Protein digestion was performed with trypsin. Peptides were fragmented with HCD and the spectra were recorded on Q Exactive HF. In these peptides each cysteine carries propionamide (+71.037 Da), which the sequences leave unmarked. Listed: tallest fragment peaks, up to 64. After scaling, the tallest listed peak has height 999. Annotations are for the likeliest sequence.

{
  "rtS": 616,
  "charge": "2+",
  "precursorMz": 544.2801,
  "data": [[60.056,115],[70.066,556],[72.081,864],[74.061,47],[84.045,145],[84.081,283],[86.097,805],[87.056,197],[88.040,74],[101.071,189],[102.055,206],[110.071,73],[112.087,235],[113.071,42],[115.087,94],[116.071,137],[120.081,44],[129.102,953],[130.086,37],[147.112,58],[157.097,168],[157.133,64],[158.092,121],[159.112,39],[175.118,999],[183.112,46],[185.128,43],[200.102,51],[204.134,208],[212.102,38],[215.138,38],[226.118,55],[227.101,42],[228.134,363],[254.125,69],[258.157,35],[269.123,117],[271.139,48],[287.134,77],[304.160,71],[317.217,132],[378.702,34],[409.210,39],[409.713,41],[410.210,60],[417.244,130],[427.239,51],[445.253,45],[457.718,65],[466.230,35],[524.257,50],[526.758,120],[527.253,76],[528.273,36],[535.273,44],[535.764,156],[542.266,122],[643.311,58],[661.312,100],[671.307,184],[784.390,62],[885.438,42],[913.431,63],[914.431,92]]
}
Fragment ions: {"immonium E-H2O": 84.045, "immonium L/I": 86.097, "immonium D": 88.040, "a1": 101.071, "immonium E": 102.055, "immonium R-NH3": 112.087, "y1-NH3": 158.092, "y1": 175.118, "b2": 200.102, "b3": 271.139, "y2-NH3": 287.134, "y2": 304.160, "y6^2": 409.210, "y6^2 M+1": 409.713, "p-H2O^2": 535.273, "p-NH3^2": 535.764, "b7": 784.390, "a8": 885.438, "b8": 913.431}
Candidate: QAALEDRER
Probability correct: 40%
Other contenders: ERQEQLER (confidence 5%); something else (confidence 55%)
Another sequence also explains some of the peaks.
Precursor neutral mass: 1086.546 Da